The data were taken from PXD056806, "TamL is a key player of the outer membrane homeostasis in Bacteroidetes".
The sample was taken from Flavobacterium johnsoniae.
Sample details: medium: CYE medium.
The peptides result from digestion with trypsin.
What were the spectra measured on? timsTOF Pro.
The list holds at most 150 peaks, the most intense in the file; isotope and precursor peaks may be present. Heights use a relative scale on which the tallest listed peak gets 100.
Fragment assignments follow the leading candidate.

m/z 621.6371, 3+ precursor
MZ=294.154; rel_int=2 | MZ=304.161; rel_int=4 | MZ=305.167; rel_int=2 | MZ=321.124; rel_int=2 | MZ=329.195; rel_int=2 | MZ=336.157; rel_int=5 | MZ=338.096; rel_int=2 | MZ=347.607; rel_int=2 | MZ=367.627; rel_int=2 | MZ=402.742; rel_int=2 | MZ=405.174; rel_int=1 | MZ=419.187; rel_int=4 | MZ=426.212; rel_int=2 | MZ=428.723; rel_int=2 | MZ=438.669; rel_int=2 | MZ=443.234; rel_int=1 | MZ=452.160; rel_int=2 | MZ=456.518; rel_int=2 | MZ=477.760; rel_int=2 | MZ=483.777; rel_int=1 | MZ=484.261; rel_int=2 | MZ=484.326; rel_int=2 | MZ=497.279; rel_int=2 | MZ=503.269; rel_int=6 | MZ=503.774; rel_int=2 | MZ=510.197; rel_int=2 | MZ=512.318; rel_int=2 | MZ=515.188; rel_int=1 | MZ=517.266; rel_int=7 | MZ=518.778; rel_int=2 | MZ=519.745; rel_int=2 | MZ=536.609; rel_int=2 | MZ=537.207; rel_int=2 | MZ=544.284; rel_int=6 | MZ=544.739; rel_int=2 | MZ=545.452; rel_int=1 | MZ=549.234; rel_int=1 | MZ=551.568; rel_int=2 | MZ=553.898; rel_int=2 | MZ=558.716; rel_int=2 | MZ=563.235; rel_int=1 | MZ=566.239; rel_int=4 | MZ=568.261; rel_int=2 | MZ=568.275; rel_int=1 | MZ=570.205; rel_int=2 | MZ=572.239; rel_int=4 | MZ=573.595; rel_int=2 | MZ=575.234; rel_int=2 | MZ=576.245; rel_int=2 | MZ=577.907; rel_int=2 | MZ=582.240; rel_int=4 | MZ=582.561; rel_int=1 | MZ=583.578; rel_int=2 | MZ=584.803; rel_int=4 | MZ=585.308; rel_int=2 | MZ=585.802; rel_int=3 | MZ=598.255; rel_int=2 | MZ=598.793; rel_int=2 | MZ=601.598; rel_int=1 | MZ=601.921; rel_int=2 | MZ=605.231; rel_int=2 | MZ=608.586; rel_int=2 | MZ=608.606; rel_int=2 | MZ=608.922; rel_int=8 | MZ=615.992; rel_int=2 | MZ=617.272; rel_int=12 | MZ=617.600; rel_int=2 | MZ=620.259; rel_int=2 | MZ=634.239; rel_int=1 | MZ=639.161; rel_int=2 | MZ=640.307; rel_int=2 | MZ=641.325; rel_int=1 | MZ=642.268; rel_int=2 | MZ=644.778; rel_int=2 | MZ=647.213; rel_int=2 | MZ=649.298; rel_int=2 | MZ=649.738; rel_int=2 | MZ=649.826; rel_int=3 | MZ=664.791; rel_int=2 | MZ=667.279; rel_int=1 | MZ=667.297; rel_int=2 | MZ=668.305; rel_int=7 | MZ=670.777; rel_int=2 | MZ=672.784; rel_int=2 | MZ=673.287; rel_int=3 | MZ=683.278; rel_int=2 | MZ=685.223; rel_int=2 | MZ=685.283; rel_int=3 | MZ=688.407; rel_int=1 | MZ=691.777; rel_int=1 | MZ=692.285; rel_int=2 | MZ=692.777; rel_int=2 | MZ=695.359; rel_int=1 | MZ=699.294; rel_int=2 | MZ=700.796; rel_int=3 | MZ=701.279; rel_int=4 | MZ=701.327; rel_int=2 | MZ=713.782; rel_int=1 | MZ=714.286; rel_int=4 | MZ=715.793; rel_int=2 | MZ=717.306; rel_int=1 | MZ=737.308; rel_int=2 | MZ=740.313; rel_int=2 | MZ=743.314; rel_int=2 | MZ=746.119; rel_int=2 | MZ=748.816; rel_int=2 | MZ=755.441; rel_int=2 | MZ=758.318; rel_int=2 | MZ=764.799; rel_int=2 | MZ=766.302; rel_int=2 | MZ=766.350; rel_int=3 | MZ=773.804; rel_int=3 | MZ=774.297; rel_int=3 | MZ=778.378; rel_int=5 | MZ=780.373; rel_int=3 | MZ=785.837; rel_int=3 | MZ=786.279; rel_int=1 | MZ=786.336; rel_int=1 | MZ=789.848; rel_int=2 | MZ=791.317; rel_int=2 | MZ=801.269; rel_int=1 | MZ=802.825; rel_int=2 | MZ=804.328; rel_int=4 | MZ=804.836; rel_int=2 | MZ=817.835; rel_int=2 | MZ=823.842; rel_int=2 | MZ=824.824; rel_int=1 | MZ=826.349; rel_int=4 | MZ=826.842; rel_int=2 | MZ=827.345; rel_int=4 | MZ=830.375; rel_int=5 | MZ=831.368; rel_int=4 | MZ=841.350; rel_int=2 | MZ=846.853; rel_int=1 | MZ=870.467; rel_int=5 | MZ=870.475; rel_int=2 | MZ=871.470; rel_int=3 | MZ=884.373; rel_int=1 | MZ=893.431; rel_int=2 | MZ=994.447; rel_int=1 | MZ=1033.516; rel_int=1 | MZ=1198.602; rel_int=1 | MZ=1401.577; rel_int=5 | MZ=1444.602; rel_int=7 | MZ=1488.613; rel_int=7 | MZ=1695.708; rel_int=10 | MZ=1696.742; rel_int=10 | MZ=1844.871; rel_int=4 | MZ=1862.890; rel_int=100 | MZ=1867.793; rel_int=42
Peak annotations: y2 304.161 | y2 M+1 305.167 | y3 419.187 | a4 484.326 | b4 512.318 | b8 2+ 517.266 | y4-NH3 549.234 | b9 2+ 598.793 | y5-H2O 649.298 | y10-H2O 2+ 667.279 | y5 667.297 | b6 755.441 | b12 2+ 780.373 | y6 830.375 | b7 870.467 | b7 M+1 871.470 | prec 1862.890
Possible peptides:
#1 IREIKDDYYTFDER	90%
Theoretical neutral mass: 1861.8846 Da
Precursor mass error: +2.6 ppm
Share of listed intensity explained: 28%
Bond coverage: 7 of 13
Source protein: Ribonuclease R (rnr, A0A1M5HMR3)
Neutral mass: 1861.889 Da